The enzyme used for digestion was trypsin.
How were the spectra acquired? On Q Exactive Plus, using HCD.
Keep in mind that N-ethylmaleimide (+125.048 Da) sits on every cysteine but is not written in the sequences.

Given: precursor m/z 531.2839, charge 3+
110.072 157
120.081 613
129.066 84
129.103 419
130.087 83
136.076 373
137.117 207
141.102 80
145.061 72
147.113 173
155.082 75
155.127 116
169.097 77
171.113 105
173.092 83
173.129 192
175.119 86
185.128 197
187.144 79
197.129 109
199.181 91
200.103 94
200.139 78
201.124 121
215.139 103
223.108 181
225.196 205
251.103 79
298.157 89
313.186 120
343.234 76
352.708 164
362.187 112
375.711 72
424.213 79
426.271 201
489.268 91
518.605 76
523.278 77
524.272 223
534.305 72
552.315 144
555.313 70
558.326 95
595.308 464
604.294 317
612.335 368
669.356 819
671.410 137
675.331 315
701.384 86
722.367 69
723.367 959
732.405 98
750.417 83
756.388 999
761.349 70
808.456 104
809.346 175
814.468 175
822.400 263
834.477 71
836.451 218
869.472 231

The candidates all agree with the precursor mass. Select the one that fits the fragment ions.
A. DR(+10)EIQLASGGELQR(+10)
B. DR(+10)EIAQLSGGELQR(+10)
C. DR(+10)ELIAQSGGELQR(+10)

B, sequence DR(+10)EIAQLSGGELQR(+10). Matched b and y ions per candidate: 9 for A, 14 for B and 9 for C.

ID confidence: 99%
Peak assignments:
145.06  internal SG
173.13  internal LS-28
185.13  y1
200.10  internal AQ
201.12  internal LS
298.16  b5^2
313.19  y2
362.19  b6^2
426.27  y3
524.27  b4
555.31  y4
595.31  b5
612.34  y5
669.36  y6
723.37  b6
756.39  y7
808.46  a7
836.45  b7
869.47  y8